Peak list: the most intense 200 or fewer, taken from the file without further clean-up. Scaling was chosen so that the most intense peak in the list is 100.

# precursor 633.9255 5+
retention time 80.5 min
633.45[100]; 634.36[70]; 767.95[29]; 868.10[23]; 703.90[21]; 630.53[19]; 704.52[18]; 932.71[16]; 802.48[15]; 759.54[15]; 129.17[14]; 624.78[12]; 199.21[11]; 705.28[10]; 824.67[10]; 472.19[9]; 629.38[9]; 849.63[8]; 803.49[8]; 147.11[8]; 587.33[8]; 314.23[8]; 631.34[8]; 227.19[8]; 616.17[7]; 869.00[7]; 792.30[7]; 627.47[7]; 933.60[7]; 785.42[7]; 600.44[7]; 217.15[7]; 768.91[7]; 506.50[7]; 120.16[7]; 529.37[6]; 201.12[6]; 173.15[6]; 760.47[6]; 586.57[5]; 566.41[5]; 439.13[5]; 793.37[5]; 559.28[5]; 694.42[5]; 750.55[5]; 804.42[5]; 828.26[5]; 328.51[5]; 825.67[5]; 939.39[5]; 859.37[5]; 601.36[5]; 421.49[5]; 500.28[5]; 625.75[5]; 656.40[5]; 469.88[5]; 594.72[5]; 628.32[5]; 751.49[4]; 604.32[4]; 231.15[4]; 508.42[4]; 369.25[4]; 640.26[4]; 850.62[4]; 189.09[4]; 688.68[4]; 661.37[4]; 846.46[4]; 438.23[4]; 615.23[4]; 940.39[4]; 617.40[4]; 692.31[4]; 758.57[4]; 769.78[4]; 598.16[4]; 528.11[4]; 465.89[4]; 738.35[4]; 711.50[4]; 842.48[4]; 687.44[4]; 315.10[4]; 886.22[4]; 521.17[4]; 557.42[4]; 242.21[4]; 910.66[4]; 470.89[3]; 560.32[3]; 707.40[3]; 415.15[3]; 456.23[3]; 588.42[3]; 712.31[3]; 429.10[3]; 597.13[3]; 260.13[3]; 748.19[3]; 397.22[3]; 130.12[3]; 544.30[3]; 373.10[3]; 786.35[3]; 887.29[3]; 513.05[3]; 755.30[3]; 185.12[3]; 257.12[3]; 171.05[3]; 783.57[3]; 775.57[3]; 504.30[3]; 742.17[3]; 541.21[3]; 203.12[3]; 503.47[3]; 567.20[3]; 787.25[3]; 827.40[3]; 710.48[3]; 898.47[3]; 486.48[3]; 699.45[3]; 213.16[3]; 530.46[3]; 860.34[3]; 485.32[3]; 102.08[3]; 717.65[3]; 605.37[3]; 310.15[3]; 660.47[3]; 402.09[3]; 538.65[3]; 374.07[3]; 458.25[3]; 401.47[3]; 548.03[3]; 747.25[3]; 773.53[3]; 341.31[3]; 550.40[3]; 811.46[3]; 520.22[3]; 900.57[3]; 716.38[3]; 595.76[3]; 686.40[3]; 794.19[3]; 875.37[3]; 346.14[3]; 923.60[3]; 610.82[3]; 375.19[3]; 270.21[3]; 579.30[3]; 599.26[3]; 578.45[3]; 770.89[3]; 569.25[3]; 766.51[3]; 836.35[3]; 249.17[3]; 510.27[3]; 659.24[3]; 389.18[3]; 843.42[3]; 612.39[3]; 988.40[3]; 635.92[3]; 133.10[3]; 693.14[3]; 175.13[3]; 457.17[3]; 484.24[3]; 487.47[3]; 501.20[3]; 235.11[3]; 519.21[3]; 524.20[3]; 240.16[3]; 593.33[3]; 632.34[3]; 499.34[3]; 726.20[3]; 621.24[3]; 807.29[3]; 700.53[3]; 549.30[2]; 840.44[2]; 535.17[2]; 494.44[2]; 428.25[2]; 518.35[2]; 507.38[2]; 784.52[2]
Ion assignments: 147.11 = y1 | 604.32 = y5 | 802.48 = y7 | 703.90 = y12^2 | 767.95 = y13^2 | 824.67 = y14^2 | 868.10 = y15^2 | 932.71 = y16^2 | 260.13 = b2 | 373.10 = b3 | 472.19 = b4 | 559.28 = b5 | 656.40 = b6 | 785.42 = b7 | 759.54 = b14^2 | 129.17 = y1-18 | 120.16 = immonium F | 786.35 = b7 iso1 | 803.49 = y7 iso1
Sequence: MKLVSPETEASEESLQFSLEKPTTAERK - 99%
Modified residues: none | Elemental formula: C136H225N35O49S | Calculated mass: 3164.5911 Da | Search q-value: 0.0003

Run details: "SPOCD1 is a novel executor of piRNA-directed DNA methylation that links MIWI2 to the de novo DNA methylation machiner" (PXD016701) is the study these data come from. The sample is from Mus musculus. Experimental condition: material: foetal testis; time: embryonic day 16.5; genotype: wild type; treatment: benzonase; extract: anti-HA immunoprecipitation. Digestion: trypsin. Acquisition: HCD on Orbitrap Fusion Lumos. Fragment m/z values are accurate only to about 0.5.